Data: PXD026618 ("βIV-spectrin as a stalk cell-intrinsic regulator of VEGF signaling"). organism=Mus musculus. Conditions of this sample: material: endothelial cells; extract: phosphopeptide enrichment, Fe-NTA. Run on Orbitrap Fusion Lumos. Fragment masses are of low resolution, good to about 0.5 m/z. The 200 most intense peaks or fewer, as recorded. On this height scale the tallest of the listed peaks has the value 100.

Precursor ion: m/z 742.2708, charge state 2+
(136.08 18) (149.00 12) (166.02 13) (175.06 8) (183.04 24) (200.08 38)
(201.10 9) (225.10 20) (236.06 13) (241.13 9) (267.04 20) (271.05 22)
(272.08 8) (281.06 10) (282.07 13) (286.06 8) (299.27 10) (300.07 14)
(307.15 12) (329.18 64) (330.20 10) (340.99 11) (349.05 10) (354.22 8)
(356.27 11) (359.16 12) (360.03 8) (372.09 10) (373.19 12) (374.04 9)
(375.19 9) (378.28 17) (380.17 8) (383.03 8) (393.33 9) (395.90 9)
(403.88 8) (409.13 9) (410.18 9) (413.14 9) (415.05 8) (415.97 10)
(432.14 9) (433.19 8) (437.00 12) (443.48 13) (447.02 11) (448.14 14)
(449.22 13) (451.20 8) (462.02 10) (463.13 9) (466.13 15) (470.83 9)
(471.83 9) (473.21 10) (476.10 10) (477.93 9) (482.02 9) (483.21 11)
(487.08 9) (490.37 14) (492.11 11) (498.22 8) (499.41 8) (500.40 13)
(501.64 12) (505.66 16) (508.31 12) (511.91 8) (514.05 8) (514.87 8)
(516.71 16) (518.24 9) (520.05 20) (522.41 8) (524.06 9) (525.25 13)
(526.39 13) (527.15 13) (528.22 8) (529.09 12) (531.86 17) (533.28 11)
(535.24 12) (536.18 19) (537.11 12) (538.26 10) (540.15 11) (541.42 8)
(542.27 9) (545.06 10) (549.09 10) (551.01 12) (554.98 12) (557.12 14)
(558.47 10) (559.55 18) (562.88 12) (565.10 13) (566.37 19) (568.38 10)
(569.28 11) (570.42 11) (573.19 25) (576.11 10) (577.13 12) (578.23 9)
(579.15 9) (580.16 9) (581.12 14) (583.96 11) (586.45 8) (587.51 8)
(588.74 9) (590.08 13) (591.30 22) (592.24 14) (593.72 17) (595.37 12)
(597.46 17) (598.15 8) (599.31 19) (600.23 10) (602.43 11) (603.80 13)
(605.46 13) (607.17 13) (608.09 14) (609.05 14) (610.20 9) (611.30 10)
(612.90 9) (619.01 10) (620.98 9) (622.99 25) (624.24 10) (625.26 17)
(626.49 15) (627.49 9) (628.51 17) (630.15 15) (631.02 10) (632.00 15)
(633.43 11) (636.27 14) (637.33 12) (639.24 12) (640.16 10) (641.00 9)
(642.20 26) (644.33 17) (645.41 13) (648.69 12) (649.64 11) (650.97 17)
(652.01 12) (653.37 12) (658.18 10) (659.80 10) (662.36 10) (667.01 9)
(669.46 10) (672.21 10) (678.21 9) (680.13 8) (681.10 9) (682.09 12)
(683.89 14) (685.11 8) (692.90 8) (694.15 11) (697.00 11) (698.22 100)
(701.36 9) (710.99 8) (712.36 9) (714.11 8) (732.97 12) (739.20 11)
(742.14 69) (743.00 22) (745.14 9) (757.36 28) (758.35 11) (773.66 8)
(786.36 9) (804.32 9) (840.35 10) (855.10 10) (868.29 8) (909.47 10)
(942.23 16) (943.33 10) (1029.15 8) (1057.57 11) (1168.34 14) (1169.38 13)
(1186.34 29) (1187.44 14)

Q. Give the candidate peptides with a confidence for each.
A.
1) AQEDGQDS[Phospho]EDGPR - confident

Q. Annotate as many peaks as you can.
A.
175.06,y1
183.04,b2-NH3
200.08,b2
329.18,y3 or b3
573.19,y5
642.20,y6-H3PO4
757.36,y7-H3PO4
758.35,y7-H3PO4+i
942.23,b9-H3PO4 or y9-H3PO4

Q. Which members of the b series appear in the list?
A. b2.

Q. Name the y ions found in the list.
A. y1 and y5.